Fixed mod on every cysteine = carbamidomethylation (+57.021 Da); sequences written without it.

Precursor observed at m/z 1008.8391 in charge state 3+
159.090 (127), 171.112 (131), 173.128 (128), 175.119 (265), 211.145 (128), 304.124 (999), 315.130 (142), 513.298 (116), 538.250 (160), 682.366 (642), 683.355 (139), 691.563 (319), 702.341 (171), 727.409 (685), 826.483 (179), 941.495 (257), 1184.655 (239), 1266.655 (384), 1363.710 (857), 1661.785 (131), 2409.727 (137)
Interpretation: LGGTALAQCFSQLGEQPPDLDVPENLVR
Certainty: 0.90
Mods: only the fixed ones; Theoretical neutral mass: 3023.5022 Da; Error: -2.2 ppm; Matched intensity: 62%; Bond coverage: 8 of 27; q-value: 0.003; From protein: Phosphoribosylformylglycinamidine synthase (PFAS, F1N4K1); Taxon: Bos taurus; Neutral mass: 3023.495 Da; Order not fixed by the main ion series: L1-G2, G3-L6, A7-Q16, P18-L20, P23-V27
Assigned peaks:
* 175.119 = y1
* 727.409 = y6
* 826.483 = y7
* 941.495 = y8
* 1266.655 = y11
* 1363.710 = y12
* 682.366 = y12++
* 171.112 = b2
* 513.298 = b6
* 1661.785 = b16
* 315.130 = int. GEQ
* 538.250 = int. PPDLD

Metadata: Organism(s): Bos taurus. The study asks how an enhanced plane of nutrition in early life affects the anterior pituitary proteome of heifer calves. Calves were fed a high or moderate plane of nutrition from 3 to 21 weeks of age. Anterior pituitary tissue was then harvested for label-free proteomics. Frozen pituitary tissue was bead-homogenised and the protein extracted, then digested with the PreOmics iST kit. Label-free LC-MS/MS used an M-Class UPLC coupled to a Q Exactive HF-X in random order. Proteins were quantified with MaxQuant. The sample: material: anterior pituitary; time: 21 weeks of age. Protein cleavage by trypsin. Peptides were fragmented with HCD.